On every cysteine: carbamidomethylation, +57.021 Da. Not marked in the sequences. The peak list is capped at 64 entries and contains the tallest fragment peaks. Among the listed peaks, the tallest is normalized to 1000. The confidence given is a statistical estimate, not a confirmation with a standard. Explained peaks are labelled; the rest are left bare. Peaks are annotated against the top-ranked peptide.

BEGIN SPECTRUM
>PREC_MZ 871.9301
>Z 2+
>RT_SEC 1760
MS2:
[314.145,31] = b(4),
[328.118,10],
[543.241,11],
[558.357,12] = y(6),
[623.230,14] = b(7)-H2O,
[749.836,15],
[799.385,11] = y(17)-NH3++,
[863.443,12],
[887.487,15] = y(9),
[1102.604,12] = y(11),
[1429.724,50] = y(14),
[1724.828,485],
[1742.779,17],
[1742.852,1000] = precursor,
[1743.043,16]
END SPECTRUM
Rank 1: QGGAPDDSKAEEGLAAVK
Posterior probability: 60%

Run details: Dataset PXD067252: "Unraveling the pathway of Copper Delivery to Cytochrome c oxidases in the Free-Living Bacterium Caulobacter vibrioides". Species of origin: Caulobacter vibrioides NA1000. Conditions of this sample: strain: NA1000; material: whole cells. Protease used: trypsin. Data acquired on timsTOF Pro.